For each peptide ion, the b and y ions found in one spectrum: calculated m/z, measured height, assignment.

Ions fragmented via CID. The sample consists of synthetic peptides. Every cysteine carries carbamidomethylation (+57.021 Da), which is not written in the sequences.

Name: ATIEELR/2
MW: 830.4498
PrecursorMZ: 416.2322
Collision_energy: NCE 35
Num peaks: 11
173.092 28 b2
175.119 7 y1
286.176 3 b3
288.203 22 y2
330.190 100 y5^2
380.714 18 y6^2
544.261 5 b5
546.288 73 y4
657.345 3 b6
659.372 98 y5
760.420 2 y6

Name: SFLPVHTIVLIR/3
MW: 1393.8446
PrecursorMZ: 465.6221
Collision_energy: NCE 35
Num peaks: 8
235.108 16 b2
348.192 8 b3
426.277 1 y7^2
448.255 3 b8^2
500.355 3 y4
524.337 67 y9^2
580.879 100 y10^2
654.414 1 y11^2

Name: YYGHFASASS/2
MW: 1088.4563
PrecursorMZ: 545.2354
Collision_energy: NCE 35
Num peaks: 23
193.082 17 y2
264.119 2 y3
327.134 11 b2
334.645 1 b5^2
351.151 4 y4
370.164 2 b6^2
382.172 1 y8^2
384.155 12 b3
413.680 7 b7^2
422.188 6 y5
449.198 13 b8^2
463.704 3 y9^2
492.714 100 b9^2
521.214 10 b4
569.257 7 y6
668.283 9 b5
706.315 2 y7
739.320 33 b6
763.337 39 y8
826.352 23 b7
897.389 87 b8
926.400 4 y9
984.421 20 b9

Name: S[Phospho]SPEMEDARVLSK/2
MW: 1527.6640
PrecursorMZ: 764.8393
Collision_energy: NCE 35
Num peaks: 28
234.145 6 y2
347.229 5 y3
352.090 1 b3
446.297 6 y4
459.256 1 y8^2
481.133 1 b4
524.776 7 y9^2
542.194 2 b9^2
589.298 2 y10^2
591.728 3 b10^2
602.398 17 y5
612.174 2 b5
637.824 100 y11^2
648.271 1 b11^2
673.436 35 y6
681.340 96 y12^2
691.786 15 b12^2
741.216 9 b6
788.462 13 y7
856.243 3 b7
917.505 9 y8
1048.546 10 y9
1083.381 3 b9
1177.588 8 y10
1182.450 5 b10
1274.641 1 y11
1295.534 8 b11
1382.566 3 b12

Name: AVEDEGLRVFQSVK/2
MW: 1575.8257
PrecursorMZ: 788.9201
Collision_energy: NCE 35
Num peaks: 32
246.181 4 y2
300.155 8 b3
333.213 12 y3
415.182 5 b4
435.719 11 b8^2
461.272 4 y4
485.254 7 b9^2
488.801 2 y8^2
517.311 26 y9^2
544.225 6 b5
581.833 100 y10^2
601.246 11 b6
608.340 22 y5
622.817 2 b11^2
639.346 19 y11^2
666.333 15 b12^2
703.867 32 y12^2
707.409 23 y6
714.330 12 b7
715.867 14 b13^2
753.402 28 y13^2
863.510 16 y7
870.432 41 b8
969.500 48 b9
976.594 16 y8
1033.615 22 y9
1116.568 39 b10
1162.658 7 y10
1244.627 34 b11
1277.685 19 y11
1331.659 22 b12
1430.727 39 b13

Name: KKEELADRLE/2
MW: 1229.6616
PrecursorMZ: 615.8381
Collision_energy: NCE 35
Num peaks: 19
257.197 7 b2
261.145 1 y2
386.240 3 b3
417.246 25 y3
485.769 13 b8^2
515.282 5 b4
532.273 13 y4
542.311 37 b9^2
551.791 100 y9^2
603.310 27 y5
628.366 14 b5
699.404 4 b6
716.394 27 y6
814.430 16 b7
845.436 27 y7
970.532 1 b8
974.479 73 y8
1083.616 5 b9
1102.574 26 y9

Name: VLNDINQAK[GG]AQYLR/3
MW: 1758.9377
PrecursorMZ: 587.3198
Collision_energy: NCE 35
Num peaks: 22
213.160 5 b2
288.203 2 y2
327.203 1 b3
442.230 3 b4
446.754 5 y6^2
451.266 3 y3
482.272 5 y7^2
546.301 2 y8^2
555.314 5 b5
555.799 3 b9^2
579.325 7 y4
603.323 6 y9^2
650.362 9 y5
655.347 2 b11^2
659.865 7 y10^2
717.378 11 y11^2
736.878 1 b12^2
774.400 100 y12^2
797.415 1 b7
830.942 11 y13^2
868.452 1 b8
892.500 1 y6

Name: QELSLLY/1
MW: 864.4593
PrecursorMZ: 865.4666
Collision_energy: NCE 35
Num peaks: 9
258.108 2 b2
295.165 1 y2
371.193 11 b3
458.225 6 b4
495.281 2 y4
571.309 25 b5
608.365 5 y5
684.393 100 b6
737.408 1 y6

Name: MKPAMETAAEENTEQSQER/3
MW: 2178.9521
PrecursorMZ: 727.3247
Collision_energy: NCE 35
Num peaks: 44
260.143 28 b2
304.162 18 y2
324.159 2 y5^2
428.233 8 b4
430.704 14 b8^2
432.220 26 y3
439.204 8 y7^2
466.222 4 b9^2
496.226 14 y8^2
519.252 96 y4
530.744 14 b10^2
559.273 10 b5
560.747 16 y9^2
595.265 40 b11^2
625.268 14 y10^2
647.311 92 y5
652.286 60 b12^2
660.787 16 y11^2
688.316 20 b6
696.305 22 y12^2
702.810 50 b13^2
746.829 6 y13^2
767.332 54 b14^2
776.353 86 y6
789.363 8 b7
811.350 4 y14^2
831.361 60 b15^2
860.400 28 b8
874.877 24 b16^2
877.401 52 y7
912.389 4 y16^2
931.438 34 b9
938.906 32 b17^2
960.916 100 y17^2
991.444 42 y8
1003.427 36 b18^2
1060.480 28 b10
1120.487 16 y9
1189.523 28 b11
1249.529 4 y10
1303.566 12 b12
1320.566 4 y11
1404.613 4 b13
1533.656 6 b14

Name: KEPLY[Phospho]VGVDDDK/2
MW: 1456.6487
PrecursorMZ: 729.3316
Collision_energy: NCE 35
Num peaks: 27
258.145 4 b2
262.140 8 y2
355.198 3 b3
377.167 4 y3
468.282 4 b4
483.738 4 b8^2
492.194 8 y4
541.252 2 b9^2
552.236 3 y9^2
591.262 6 y5
598.765 3 b10^2
600.763 67 y10^2
648.284 19 y6
656.279 8 b11^2
665.284 14 y11^2
711.311 100 b5
747.352 17 y7
810.380 8 b6
867.401 2 b7
966.470 7 b8
990.382 10 y8
1081.497 7 b9
1103.466 4 y9
1196.523 16 b10
1200.518 54 y10
1311.550 12 b11
1329.561 5 y11

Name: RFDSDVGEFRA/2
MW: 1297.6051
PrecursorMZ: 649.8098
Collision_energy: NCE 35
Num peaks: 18
246.156 1 y2
304.177 7 b2
393.224 67 y3
419.204 45 b3
506.236 4 b4
522.267 1 y4
579.289 5 y5
605.286 17 b10^2
621.263 100 b5
678.357 97 y6
720.331 9 b6
777.353 6 b7
793.384 2 y7
880.416 40 y8
906.395 69 b8
995.443 5 y9
1053.464 4 b9
1142.511 6 y10

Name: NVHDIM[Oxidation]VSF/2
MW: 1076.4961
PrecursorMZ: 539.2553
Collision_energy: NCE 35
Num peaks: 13
166.086 12 y1
253.118 30 y2
352.187 6 y3
413.200 11 b7^2
456.716 100 b8^2
466.204 3 b4
499.222 4 y4
579.289 4 b5
726.324 17 b6
727.333 4 y6
825.392 51 b7
864.392 1 y7
912.424 27 b8

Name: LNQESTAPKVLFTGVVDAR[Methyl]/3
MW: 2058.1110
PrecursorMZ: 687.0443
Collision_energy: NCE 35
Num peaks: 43
228.134 6 b2
260.172 39 y2
287.171 1 y5^2
315.682 1 y6^2
356.193 7 b3
366.206 9 y7^2
375.199 12 y3
439.740 8 y8^2
474.267 48 y4
485.235 17 b4
496.282 2 y9^2
534.788 5 b10^2
545.816 2 y10^2
572.267 6 b5
573.336 35 y5
591.330 20 b11^2
609.864 5 y11^2
630.357 100 y6
658.390 56 y12^2
664.864 37 b12^2
673.315 14 b6
693.909 5 y13^2
715.388 28 b13^2
731.405 46 y7
743.899 17 b14^2
744.352 41 b7
787.949 61 y15^2
793.433 40 b15^2
841.405 3 b8
842.967 16 b16^2
852.470 55 y16^2
878.473 51 y8
900.481 49 b17^2
916.499 69 y17^2
935.999 9 b18^2
969.500 3 b9
973.521 10 y18^2
991.557 9 y9
1068.568 4 b10
1090.625 2 y10
1181.652 9 b11
1315.773 1 y12
1328.721 5 b12

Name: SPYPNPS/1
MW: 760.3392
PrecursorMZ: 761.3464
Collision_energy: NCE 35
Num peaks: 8
317.146 5 y3
348.155 9 b3
414.198 100 y4
445.208 3 b4
559.251 51 b5
577.262 90 y5
656.304 8 b6
674.314 3 y6